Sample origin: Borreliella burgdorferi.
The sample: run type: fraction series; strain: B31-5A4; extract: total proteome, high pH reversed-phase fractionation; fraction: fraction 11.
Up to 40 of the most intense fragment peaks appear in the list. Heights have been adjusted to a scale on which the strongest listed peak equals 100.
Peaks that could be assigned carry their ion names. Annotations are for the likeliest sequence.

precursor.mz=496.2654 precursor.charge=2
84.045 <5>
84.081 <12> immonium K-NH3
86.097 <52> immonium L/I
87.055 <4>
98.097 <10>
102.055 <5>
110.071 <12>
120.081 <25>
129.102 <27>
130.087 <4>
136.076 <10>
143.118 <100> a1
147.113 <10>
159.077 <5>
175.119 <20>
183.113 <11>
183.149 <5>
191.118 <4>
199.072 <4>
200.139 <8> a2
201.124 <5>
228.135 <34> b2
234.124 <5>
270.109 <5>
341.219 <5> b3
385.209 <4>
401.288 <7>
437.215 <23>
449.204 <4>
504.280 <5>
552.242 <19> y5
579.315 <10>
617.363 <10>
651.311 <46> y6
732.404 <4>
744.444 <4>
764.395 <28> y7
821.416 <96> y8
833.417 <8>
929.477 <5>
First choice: (ac)-KGLVAIT(ph)AP, 0.95
PTMs: acetylation on the N-terminus and phosphorylation on T7
Elemental formula: C42H75N10O15P
Precursor mass error: +1.2 ppm
Share of listed intensity explained: 61%
Cleavages seen: 4 of 8
Residues the ladder does not order: A5-P9